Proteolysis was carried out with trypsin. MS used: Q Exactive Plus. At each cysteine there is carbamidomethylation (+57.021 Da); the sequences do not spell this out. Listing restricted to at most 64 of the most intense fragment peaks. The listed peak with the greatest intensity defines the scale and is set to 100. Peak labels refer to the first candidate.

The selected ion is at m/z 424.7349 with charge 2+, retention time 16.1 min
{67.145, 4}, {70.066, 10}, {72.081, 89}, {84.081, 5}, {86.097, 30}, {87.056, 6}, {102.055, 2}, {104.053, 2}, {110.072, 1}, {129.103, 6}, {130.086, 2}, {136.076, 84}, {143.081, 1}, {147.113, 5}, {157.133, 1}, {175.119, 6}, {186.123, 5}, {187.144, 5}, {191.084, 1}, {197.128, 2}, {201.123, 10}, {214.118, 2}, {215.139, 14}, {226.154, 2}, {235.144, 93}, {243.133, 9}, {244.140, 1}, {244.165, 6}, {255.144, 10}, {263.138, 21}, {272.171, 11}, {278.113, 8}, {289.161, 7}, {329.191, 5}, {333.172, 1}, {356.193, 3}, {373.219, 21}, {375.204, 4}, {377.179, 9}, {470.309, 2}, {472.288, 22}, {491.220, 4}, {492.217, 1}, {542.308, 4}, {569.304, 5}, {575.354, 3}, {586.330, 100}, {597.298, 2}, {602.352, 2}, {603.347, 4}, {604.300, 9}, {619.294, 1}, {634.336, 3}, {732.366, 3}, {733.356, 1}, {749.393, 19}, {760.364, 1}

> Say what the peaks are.
175.12 -> y1+; 272.17 -> y2+; 373.22 -> y3+; 472.29 -> y4+; 586.33 -> y5+; 749.39 -> y6+; 375.20 -> y6++; 263.14 -> b2+; 377.18 -> b3+; 255.14 -> y2-NH3+; 356.19 -> y3-NH3+; 569.30 -> y5-NH3+; 732.37 -> y6-NH3+; 235.14 -> a2+; 186.12 -> internal NV-CO; 201.12 -> internal VT; 214.12 -> internal NV; 278.11 -> internal YN; 70.07 -> imm(P); 72.08 -> imm(V); 87.06 -> imm(N); 136.08 -> imm(Y)

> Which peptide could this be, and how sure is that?
VYNVTPR [99%]